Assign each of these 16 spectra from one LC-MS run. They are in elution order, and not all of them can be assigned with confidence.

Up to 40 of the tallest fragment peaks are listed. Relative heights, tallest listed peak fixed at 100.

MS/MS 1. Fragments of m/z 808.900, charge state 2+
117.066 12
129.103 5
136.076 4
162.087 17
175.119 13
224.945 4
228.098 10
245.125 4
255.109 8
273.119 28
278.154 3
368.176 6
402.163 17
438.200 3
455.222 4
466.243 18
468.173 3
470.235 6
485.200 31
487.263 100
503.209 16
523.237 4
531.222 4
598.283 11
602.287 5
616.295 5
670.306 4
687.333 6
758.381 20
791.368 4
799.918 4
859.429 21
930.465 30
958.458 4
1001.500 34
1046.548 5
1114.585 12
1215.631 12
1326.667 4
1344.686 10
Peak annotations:
m/z 487.263: y4
m/z 1001.500: y10
m/z 485.200: b4-H2O
m/z 930.465: y9
m/z 273.119: b2
m/z 859.429: b8
m/z 758.381: b7
m/z 402.163: b3
m/z 503.209: b4
m/z 175.119: y1
m/z 1114.585: y11
m/z 117.066: a1
m/z 1215.631: y12
m/z 598.283: b5-H2O
m/z 1344.686: y13
m/z 255.109: b2-H2O
m/z 470.235: y4-NH3
m/z 687.333: b6
m/z 602.287: y5
m/z 616.295: b5
m/z 245.125: a2
m/z 1326.667: y13-H2O
m/z 670.306: b6-NH3
Top candidate: [+57.0215]-SQETLAATGVDPNTR, probability 0.70

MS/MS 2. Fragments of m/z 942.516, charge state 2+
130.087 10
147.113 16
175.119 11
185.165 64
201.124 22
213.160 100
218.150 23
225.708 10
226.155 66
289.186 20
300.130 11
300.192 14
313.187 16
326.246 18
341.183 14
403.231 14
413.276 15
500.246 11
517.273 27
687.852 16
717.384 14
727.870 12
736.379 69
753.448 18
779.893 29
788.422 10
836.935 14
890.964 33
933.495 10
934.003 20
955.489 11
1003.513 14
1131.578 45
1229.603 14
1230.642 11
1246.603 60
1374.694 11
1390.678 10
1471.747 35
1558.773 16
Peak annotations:
m/z 213.160: b2
m/z 736.379: y15++
m/z 226.155: int. PK
m/z 185.165: a2
m/z 1246.603: y13
m/z 1131.578: y12
m/z 1471.747: y15
m/z 779.893: y16++
m/z 517.273: y5
m/z 218.150: y2
m/z 201.124: y2-NH3
m/z 934.003: prec-NH3++
m/z 289.186: y3
m/z 326.246: b3
m/z 753.448: b7
m/z 1558.773: y16
m/z 147.113: y1
m/z 313.187: int. SPK
m/z 687.852: y14++
m/z 413.276: b4
m/z 1003.513: y10
m/z 341.183: int. PKN[+0.9840]
m/z 717.384: y7
m/z 403.231: y4
m/z 300.192: int. VIS
m/z 727.870: y15-NH3++
m/z 500.246: y5-NH3
m/z 300.130: int. NNA
m/z 1374.694: y14
m/z 788.422: y8
m/z 933.495: prec-H2O++
m/z 130.087: y1-NH3
Top candidate: IVISPKN[+0.9840]GATNASINNAAK, probability 0.99
Mods: deamidation on N7

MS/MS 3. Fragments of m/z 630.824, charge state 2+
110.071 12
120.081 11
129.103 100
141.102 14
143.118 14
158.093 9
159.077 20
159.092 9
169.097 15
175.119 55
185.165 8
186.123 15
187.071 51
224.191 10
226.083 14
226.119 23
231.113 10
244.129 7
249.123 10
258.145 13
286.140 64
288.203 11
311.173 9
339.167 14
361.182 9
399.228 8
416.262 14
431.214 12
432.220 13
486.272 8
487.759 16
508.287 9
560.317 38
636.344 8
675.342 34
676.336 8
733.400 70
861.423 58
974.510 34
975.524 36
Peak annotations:
m/z 286.140: b3
m/z 861.423: y7
m/z 175.119: y1
m/z 187.071: b2
m/z 560.317: y5
m/z 675.342: y6
m/z 974.510: y8
m/z 159.077: a2
m/z 487.759: y8++
m/z 432.220: y4
m/z 258.145: a3
m/z 431.214: y7++
m/z 158.093: y1-NH3
m/z 361.182: y3
m/z 159.092: imm. W
m/z 399.228: b4
m/z 244.129: int. DK
Top candidate: DAVLWDKAGER isolated at M+1, probability 0.99
Mods: none; Species: Streptomyces peucetius

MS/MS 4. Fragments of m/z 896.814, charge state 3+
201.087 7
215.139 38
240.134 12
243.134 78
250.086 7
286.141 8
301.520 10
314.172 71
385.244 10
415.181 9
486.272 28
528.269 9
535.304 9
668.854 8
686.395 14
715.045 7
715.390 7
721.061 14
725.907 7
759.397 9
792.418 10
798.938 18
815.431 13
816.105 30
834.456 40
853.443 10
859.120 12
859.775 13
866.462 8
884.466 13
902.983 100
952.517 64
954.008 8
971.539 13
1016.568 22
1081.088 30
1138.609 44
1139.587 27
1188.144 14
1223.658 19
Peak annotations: nothing assigned
Top candidate: none found

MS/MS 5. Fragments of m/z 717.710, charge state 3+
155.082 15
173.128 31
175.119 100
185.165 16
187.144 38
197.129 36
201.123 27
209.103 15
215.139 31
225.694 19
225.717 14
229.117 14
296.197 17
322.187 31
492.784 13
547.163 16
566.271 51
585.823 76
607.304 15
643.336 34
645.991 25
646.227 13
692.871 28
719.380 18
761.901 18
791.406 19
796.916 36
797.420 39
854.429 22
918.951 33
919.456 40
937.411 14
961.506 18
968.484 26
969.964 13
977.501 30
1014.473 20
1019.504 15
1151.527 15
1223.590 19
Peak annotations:
m/z 175.119: y1
m/z 585.823: y10++
m/z 919.456: y16++ isotope
m/z 797.420: y14++ isotope
m/z 187.144: a2
m/z 796.916: y14++
m/z 197.129: b2-H2O
m/z 643.336: y11++
m/z 918.951: y16++
m/z 173.128: int. TV-CO
m/z 215.139: b2
m/z 692.871: y12++
m/z 201.123: int. TV
m/z 968.484: y17++
m/z 645.991: y17+++
m/z 854.429: y15++
m/z 296.197: b3-H2O
m/z 209.103: int. AH
m/z 229.117: int. VE
m/z 492.784: y9++
Top candidate: ITVEDAHVDWSAPALRVDR isolated at M+1, probability 0.99
Mods: none

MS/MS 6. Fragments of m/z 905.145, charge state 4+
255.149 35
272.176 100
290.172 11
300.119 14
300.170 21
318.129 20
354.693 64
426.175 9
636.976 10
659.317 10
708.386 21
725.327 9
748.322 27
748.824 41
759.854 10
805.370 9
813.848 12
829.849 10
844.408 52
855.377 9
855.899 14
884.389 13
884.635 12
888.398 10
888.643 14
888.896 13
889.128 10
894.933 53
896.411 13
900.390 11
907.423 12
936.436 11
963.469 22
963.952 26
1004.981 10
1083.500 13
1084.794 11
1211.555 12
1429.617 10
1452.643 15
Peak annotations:
m/z 272.176: a2
m/z 354.693: y5++
m/z 894.933: y15++
m/z 844.408: y14++
m/z 963.469: y16++
m/z 300.170: b2
m/z 708.386: y5
m/z 907.423: y7-NH3
m/z 290.172: y4++
m/z 659.317: y10++
m/z 888.398: b7
m/z 426.175: int. SSNH
Top candidate: WISSNHYDC[+57.0215]SYEM[+15.9949]HTGLAEMYVTDERFTR isolated at M+3, probability 0.90
Mods: carbamidomethylation on C9 and oxidation on M13

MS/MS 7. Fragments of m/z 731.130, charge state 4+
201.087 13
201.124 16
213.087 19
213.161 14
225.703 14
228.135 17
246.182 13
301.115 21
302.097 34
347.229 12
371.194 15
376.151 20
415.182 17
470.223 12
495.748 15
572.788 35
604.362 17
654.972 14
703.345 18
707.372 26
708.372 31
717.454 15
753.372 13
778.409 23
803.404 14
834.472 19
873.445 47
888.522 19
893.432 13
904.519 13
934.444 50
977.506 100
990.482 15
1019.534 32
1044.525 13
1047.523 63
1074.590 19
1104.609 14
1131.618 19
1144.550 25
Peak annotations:
m/z 977.506: y18-NH3++
m/z 708.372: y13++
m/z 1074.590: y10
m/z 1131.618: y11
m/z 415.182: int. EAVD
m/z 604.362: y6
m/z 228.135: b2
m/z 717.454: y7
m/z 753.372: b15++
m/z 246.182: y2
m/z 347.229: y3
Top candidate: INGGHGEAVDNVKVDFHGDLELTGVTVK isolated at M+1, probability 0.90
Mods: none

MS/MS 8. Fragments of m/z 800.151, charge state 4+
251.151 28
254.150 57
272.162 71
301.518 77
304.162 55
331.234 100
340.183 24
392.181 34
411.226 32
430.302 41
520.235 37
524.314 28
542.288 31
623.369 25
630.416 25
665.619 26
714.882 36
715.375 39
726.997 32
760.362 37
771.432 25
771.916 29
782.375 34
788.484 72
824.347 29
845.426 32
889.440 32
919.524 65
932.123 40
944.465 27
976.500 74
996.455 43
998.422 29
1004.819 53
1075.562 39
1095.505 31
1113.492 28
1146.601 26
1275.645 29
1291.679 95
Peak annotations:
m/z 331.234: y3
m/z 1291.679: y13
m/z 788.484: y8
m/z 272.162: b3
m/z 919.524: y9
m/z 254.150: b3-H2O
m/z 430.302: y4
m/z 714.882: y14++
m/z 845.426: b9
m/z 1275.645: y24++
m/z 771.432: y15++
m/z 630.416: y6
Top candidate: ALSMGADKAVHVEDDDLHGTDVMGTSLVLAK isolated at M+2, probability 0.90
Mods: none; Species: Streptomyces peucetius

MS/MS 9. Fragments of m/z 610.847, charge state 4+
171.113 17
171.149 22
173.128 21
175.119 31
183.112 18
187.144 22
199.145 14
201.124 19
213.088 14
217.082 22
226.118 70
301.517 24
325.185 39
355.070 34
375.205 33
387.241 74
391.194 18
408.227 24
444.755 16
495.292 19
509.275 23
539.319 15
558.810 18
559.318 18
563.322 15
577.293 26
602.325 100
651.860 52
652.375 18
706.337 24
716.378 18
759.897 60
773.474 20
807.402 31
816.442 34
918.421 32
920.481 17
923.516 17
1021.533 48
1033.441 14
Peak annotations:
m/z 602.325: y11++
m/z 387.241: y7++
m/z 226.118: int. PQ
m/z 759.897: y14++
m/z 651.860: y12++
m/z 325.185: int. VPQ
m/z 816.442: y15++
m/z 175.119: y1
m/z 509.275: y9++
m/z 217.082: int. SE
m/z 173.128: int. VT-CO
m/z 773.474: y7
m/z 201.124: int. VT
m/z 495.292: b5
m/z 183.112: int. VT-H2O
m/z 716.378: y13++
m/z 558.810: y10++
m/z 171.113: b2
m/z 444.755: y8++
m/z 539.319: int. PQVTL
Top candidate: LGVPQVTLLSEVSVEDGTVKGRR isolated at M+1, probability 0.99
Mods: none

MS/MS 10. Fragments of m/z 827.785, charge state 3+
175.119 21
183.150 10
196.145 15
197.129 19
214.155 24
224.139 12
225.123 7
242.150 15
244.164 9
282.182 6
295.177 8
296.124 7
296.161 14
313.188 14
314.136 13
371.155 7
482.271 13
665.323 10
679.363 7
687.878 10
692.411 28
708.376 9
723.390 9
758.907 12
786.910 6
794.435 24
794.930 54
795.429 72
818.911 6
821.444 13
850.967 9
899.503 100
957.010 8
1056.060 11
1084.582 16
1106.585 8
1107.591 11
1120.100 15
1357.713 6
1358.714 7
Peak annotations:
m/z 899.503: y18++
m/z 795.429: y16++ 2nd isotope
m/z 794.930: y16++ isotope
m/z 692.411: y6
m/z 214.155: a2
m/z 794.435: y16++
m/z 175.119: y1
m/z 1084.582: y22++
m/z 1120.100: y23++
m/z 242.150: b2
m/z 313.188: b3
m/z 296.161: b3-NH3
m/z 821.444: prec-H2O+++
m/z 314.136: int. PTD
m/z 224.139: b2-H2O
m/z 758.907: y15++
m/z 1107.591: b12 isotope
m/z 1056.060: y21++
m/z 665.323: b7-H2O
m/z 687.878: y13++
m/z 850.967: y17++
m/z 723.390: y14++
m/z 957.010: y19++
m/z 1106.585: b12
m/z 295.177: b3-H2O
m/z 1358.714: y13-NH3 isotope
m/z 371.155: int. GPTD
m/z 296.124: int. PTD-H2O
m/z 679.363: y13-NH3++
m/z 225.123: b2-NH3
m/z 282.182: int. PIA
m/z 1357.713: y13-NH3
Top candidate: QLAGPTDPIAAAPGSIRGDFGTIVR isolated at M+1, probability 0.99
Mods: none; Species: Streptomyces peucetius

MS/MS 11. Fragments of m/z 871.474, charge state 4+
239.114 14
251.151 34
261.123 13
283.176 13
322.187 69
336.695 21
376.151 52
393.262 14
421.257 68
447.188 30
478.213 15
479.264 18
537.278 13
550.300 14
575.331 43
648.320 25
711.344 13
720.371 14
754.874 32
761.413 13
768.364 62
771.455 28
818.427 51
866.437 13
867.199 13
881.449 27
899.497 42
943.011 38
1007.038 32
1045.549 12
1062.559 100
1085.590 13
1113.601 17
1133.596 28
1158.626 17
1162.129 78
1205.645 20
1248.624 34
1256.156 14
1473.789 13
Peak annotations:
m/z 1162.129: y23++
m/z 322.187: b3
m/z 421.257: b4
m/z 768.364: y8
m/z 575.331: b6
m/z 943.011: y18++
m/z 251.151: b2
m/z 1007.038: y19++
m/z 771.455: b8
m/z 881.449: y9
m/z 336.695: b7++
m/z 1205.645: y24++
m/z 479.264: int. PGPVQ
m/z 1158.626: b12
m/z 1113.601: y22++
m/z 393.262: a4
m/z 550.300: int. PGPVQA
m/z 1256.156: y25++
m/z 537.278: y5
m/z 711.344: y7
m/z 1473.789: y14
Top candidate: IHAVPGPVQATSPGGVQSPARPPVWLLGSSGFSAR isolated at M+2, probability 0.98
Mods: none; Species: Streptomyces peucetius

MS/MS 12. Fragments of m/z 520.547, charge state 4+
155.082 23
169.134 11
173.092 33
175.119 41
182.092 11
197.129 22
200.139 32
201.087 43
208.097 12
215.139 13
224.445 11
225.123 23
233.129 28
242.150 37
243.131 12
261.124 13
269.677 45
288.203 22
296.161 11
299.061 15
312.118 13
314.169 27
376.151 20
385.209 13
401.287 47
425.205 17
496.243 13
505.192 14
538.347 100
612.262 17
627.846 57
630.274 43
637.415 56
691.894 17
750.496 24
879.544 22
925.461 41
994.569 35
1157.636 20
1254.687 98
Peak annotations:
m/z 538.347: y4
m/z 1254.687: y10
m/z 627.846: y10++
m/z 637.415: y5
m/z 401.287: y3
m/z 269.677: y4++
m/z 201.087: int. AE
m/z 242.150: b2
m/z 994.569: y8
m/z 173.092: int. AE-CO
m/z 200.139: int. AK
m/z 233.129: int. PY-CO
m/z 314.169: int. AEL
m/z 750.496: y6
m/z 225.123: b2-NH3
m/z 879.544: y7
m/z 288.203: y2
m/z 376.151: int. PYD
m/z 1157.636: y9
m/z 691.894: y11++
m/z 425.205: b4-NH3
m/z 505.192: int. PYDE
m/z 261.124: int. PY
m/z 385.209: int. AELA
m/z 296.161: b3-NH3
Top candidate: IQAELAAKPYDELVHLVR[+14.0157], probability 0.50

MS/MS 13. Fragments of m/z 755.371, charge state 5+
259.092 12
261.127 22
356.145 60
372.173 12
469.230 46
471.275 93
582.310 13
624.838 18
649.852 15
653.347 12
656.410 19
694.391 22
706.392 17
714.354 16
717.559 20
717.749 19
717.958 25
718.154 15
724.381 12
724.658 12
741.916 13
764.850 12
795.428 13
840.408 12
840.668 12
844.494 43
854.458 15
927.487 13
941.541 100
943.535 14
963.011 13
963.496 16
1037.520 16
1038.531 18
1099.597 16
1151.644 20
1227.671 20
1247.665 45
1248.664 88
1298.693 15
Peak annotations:
m/z 941.541: y8
m/z 471.275: y8++
m/z 356.145: int. PEE
m/z 469.230: int. PEEL
m/z 844.494: y7
m/z 694.391: int. PPTRLE
m/z 1227.671: y12
m/z 706.392: y14++
m/z 1099.597: y10
m/z 649.852: y13++
m/z 1298.693: y13
m/z 963.011: y19++
m/z 741.916: y15++
m/z 927.487: y18++
m/z 582.310: int. PEELI
m/z 653.347: int. PEELIA
m/z 372.173: int. EEL
m/z 724.381: y21+++
Top candidate: TSPEELIAAAHSSC[+57.0215]FN[+0.9840]MAFSHALAGAGTPPTRLETK isolated at M+1, probability 0.70; alternatively TSPEELIAAAHSSC[+57.0215]FNMAFSHALAGAGTPPTRLETK isolated at M+2, probability 0.20
Deamidation and a 13C precursor both add about 1 Da.

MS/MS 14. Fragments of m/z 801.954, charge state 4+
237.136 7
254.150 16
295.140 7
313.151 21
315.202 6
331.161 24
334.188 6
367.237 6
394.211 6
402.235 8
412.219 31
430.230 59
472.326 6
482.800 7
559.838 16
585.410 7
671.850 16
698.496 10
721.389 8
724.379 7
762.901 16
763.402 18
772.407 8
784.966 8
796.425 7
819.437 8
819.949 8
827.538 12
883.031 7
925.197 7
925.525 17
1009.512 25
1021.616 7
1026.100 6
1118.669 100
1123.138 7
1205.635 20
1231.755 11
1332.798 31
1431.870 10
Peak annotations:
m/z 1118.669: y10
m/z 430.230: b4
m/z 412.219: b4-H2O
m/z 1332.798: y12
m/z 331.161: b3
m/z 313.151: b3-H2O
m/z 925.525: y26+++ isotope
m/z 559.838: y10++
m/z 254.150: int. VPG
m/z 827.538: y7
m/z 1231.755: y11
m/z 698.496: y6
m/z 1431.870: y13
m/z 402.235: a4
m/z 784.966: y14++
m/z 585.410: y5
m/z 482.800: y8++
m/z 925.197: y26+++
m/z 883.031: y16++
m/z 1021.616: y9
m/z 237.136: int. VH
m/z 315.202: int. SKV
m/z 367.237: int. PGVL
m/z 334.188: int. PVH
m/z 472.326: y4
Top candidate: DSKVPGVLYGHGIDPVHVTLPGHELLLALR isolated at M+2, probability 0.90
Mods: none

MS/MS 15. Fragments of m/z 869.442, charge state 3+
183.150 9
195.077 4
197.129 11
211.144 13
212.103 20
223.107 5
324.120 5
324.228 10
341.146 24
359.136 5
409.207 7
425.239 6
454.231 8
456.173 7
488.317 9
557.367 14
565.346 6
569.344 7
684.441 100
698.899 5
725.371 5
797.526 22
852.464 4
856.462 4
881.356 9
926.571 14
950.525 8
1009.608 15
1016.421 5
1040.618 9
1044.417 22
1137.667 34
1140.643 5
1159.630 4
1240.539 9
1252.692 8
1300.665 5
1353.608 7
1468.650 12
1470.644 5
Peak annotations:
m/z 684.441: y6
m/z 1137.667: y10
m/z 341.146: int. PNE
m/z 797.526: y7
m/z 1044.417: b8
m/z 212.103: int. PN
m/z 926.571: y8
m/z 211.144: int. LP
m/z 1468.650: b12
m/z 197.129: int. PV
m/z 1040.618: y9
m/z 488.317: y4
m/z 183.150: int. LP-CO
m/z 1240.539: b10
m/z 881.356: b7
m/z 1252.692: y11
m/z 454.231: int. PNEL
m/z 456.173: int. DPNE
m/z 425.239: int. PVLD
m/z 359.136: b3
m/z 1016.421: a8
Top candidate: DGWQQEHYPVLDPNELPVSLLR isolated at M+1, probability 0.99
Mods: none; Species: Streptomyces peucetius

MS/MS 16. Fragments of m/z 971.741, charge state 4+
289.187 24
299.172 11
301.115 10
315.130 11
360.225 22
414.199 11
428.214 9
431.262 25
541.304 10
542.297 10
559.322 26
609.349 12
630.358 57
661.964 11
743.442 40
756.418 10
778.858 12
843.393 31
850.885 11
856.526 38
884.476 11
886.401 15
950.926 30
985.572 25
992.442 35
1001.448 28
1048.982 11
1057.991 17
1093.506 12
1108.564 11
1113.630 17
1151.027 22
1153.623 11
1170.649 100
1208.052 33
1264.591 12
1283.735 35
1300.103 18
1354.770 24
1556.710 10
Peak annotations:
m/z 1170.649: y12
m/z 630.358: y7
m/z 743.442: y8
m/z 856.526: y9
m/z 1283.735: y13
m/z 992.442: b18-H2O++
m/z 1208.052: b22++
m/z 843.393: b23+++
m/z 950.926: b17++
m/z 1001.448: b18++
m/z 559.322: y6
m/z 985.572: y10
m/z 431.262: y5
m/z 289.187: y3
m/z 1354.770: y14
m/z 360.225: y4
m/z 1151.027: b21++
m/z 1300.103: b24++
m/z 1057.991: b19++
m/z 1113.630: y11
m/z 886.401: b16++
m/z 1093.506: b20++
m/z 778.858: b13++
m/z 609.349: b6
m/z 1264.591: b23++
m/z 1048.982: b19-H2O++
m/z 315.130: int. GQE
m/z 1153.623: y12-NH3
m/z 884.476: b8
m/z 1108.564: b10
m/z 850.885: b15++
m/z 414.199: int. LADN
m/z 299.172: int. NLA
m/z 756.418: b7
m/z 301.115: int. ADN
m/z 542.297: y6-NH3
m/z 1556.710: b13
m/z 428.214: int. IGQE
Top candidate: AGRNPLFQSHM[+15.9949]WDGSAETLADNLAIGQELLAQAAAAK isolated at M+2, probability 0.98
Mods: oxidation on M11

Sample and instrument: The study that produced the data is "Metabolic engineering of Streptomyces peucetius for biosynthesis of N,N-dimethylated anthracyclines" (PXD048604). The sample was sourced from Streptomyces peucetius subsp. caesius. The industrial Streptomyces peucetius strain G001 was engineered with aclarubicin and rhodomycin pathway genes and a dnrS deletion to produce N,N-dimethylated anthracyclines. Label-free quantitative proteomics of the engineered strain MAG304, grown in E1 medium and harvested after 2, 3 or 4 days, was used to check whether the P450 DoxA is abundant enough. Proteolysis was carried out with trypsin. Mass spectrometer Q Exactive HF, fragmentation HCD.